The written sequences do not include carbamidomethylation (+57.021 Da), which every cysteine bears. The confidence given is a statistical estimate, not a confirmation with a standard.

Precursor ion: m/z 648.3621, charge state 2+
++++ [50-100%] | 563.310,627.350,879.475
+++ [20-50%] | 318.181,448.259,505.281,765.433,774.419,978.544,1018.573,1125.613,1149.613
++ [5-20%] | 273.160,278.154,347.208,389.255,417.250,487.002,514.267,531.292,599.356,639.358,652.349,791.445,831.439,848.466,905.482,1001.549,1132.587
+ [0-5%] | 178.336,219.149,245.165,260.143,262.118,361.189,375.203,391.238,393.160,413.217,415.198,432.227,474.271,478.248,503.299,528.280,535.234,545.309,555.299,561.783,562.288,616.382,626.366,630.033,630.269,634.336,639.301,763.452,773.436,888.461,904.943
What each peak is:
278.154,y2
391.238,y3
448.259,y4
505.281,y5
652.349,y6
765.433,y7
879.475,y8
978.544,y9
1125.613,y10
563.310,y10^2+
318.181,b3
417.250,b4
531.292,b5
791.445,b7
848.466,b8
905.482,b9
1018.573,b10
1149.613,b11
260.143,y2-H2O
514.267,b5-NH3
626.366,b6-H2O
627.350,b6-NH3
773.436,b7-H2O
774.419,b7-NH3
831.439,b8-NH3
888.461,b9-NH3
1001.549,b10-NH3
1132.587,b11-NH3
389.255,a4
503.299,a5
763.452,a7
639.358,precursor-H2O^2+
262.118,int. FGG
361.189,int. FVN
375.203,int. NIF
432.227,int. NIFG
474.271,int. IFVN
Sequence: GIFVNIFGGIMK
Estimated confidence: 99%
Chemical formula: C62H98N14O14S
Calculated mass: 1294.7108 Da
Mass error: -0.9 ppm
Backbone bonds with an ion: 10 of 11
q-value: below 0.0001
Taxon: Staphylococcus aureus
Measured neutral mass: 1294.710 Da
Stretches of unproven order: G1-I2

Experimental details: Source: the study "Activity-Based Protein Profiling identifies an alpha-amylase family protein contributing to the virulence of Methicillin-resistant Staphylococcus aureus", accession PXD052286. The specimen is from Staphylococcus aureus. Digest: trypsin. MS instrument: LTQ Orbitrap | fragmentation: CID.